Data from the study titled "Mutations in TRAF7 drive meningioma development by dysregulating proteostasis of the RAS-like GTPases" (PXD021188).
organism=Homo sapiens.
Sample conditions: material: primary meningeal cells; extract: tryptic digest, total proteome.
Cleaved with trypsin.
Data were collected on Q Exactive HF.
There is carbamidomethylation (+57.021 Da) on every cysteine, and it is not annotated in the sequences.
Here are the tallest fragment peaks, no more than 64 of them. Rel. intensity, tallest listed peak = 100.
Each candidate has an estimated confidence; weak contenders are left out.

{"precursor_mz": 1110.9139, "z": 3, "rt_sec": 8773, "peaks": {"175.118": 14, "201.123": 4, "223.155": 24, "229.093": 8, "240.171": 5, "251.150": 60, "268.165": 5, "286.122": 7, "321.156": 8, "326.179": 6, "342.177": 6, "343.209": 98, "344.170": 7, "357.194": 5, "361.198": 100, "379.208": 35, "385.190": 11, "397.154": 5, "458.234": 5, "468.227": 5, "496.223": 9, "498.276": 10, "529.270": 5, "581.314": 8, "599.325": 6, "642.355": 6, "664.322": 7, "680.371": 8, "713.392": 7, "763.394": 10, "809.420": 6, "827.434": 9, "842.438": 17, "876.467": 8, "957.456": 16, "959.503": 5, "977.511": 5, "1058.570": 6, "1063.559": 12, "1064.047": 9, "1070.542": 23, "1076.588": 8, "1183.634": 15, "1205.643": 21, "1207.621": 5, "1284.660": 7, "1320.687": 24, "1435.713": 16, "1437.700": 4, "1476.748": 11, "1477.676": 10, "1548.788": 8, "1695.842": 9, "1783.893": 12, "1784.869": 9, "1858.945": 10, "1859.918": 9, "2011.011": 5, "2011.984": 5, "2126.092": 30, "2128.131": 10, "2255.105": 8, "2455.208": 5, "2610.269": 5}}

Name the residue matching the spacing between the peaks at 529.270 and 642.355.
Here the gap is 113.085, a match for leucine or isoleucine (L/I) with its residue mass of 113.084.

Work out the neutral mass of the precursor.
Multiplying (m/z − 1.00728) by 3 gives a neutral mass of 3329.720 Da.

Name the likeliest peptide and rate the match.
1. HLQPGMVLTVEPGIYFIDHLLDEALADPAR 0.99

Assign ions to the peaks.
ion	m/z
y_1	175.118
internal-TV	201.123
a_2	223.155
b_2	251.150
internal-PGI	268.165
internal-PGM	286.122
y_3-NH3	326.179
y_3	343.209
y_7^2+	357.194
b_3-H2O	361.198
b_3	379.208
internal-PGMV	385.190
y_4	458.234
internal-PGMVL	498.276
y_5	529.270
y_6	642.355
b_6	664.322
b_13^2+	680.371
y_7	713.392
b_7	763.394
b_15-H2O^2+	809.420
y_8	842.438
b_8	876.467
y_9	957.456
b_9-H2O	959.503
b_9	977.511
b_10-H2O	1058.570
y_19^2+	1063.559
y_10	1070.542
b_10	1076.588
y_11	1183.634
b_11	1205.643
y_23^2+	1284.660
y_12	1320.687
y_13	1435.713
y_27^2+	1476.748
y_14	1548.788
y_15	1695.842
y_16	1858.945
b_18	2011.011
y_18-NH3	2011.984
y_19	2126.092
y_20	2255.105
y_22	2455.208